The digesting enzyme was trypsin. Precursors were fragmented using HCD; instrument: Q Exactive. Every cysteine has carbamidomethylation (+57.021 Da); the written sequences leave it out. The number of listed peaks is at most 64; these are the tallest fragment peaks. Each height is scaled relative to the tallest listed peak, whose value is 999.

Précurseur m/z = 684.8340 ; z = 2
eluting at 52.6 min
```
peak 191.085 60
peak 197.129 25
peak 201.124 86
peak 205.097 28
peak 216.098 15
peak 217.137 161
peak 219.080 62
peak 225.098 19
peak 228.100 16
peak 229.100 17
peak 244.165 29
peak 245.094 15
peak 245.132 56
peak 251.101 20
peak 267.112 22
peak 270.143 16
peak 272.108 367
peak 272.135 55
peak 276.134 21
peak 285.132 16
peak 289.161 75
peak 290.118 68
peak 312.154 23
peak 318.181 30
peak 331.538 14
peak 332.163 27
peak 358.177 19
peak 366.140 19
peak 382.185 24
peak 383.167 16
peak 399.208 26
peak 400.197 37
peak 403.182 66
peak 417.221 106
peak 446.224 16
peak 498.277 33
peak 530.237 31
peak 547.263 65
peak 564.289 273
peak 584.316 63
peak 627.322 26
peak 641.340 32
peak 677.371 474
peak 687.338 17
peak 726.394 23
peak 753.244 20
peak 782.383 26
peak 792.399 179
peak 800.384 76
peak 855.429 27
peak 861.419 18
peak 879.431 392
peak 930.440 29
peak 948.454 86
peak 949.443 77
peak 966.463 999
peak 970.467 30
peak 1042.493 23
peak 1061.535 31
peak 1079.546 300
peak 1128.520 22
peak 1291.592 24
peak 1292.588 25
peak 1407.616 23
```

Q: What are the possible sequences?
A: ASMLSSDIFQNR
Reliability: 99%

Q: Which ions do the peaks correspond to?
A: 289.161 y2, 417.221 y3, 564.289 y4, 677.371 y5, 792.399 y6, 879.431 y7, 966.463 y8, 1079.546 y9, 290.118 b3, 272.135 y2-NH3, 399.208 y3-H2O, 400.197 y3-NH3, 547.263 y4-NH3, 861.419 y7-H2O, 948.454 y8-H2O, 949.443 y8-NH3, 1061.535 y9-H2O, 272.108 b3-H2O, 191.085 int. SM-CO, 201.124 int. LS, 217.137 int. ML-CO, 219.080 int. SM, 245.132 int. ML, 276.134 int. FQ, 332.163 int. SML, 403.182 int. LSSD
Probable second peptide in the scan: FGLLSQDYSADEVEHSVR [z=3] - 205.097 b2, 318.181 b3, 498.277 y4, 627.322 y5, 855.429 y7, 1128.520 y10, 1291.592 y11